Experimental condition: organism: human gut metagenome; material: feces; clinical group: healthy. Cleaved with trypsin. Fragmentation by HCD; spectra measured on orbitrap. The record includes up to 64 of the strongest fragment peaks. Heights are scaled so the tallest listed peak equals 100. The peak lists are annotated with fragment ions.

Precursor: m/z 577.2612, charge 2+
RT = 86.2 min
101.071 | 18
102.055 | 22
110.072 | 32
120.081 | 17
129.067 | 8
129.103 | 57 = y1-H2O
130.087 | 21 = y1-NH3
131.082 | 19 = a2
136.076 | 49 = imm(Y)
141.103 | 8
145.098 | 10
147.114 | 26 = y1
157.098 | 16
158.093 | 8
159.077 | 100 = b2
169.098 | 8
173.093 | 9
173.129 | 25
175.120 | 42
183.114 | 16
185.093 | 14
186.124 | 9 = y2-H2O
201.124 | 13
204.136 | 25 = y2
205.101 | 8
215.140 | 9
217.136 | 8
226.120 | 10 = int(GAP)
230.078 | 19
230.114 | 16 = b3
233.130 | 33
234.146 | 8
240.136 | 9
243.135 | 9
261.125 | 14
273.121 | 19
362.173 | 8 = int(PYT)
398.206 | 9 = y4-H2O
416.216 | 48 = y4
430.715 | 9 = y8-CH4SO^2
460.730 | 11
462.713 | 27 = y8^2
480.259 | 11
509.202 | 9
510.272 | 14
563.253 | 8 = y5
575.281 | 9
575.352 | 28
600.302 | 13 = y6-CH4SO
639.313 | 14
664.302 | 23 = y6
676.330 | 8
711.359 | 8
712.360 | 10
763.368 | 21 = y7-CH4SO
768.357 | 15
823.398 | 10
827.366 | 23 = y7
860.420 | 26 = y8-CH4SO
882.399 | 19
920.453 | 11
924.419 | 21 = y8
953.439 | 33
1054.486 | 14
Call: TGAPYTM(ox)PDGK, 99%
Calculated mass: 1152.5121 Da; Explained intensity: 48%; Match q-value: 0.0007; Precursor neutral mass: 1152.508 Da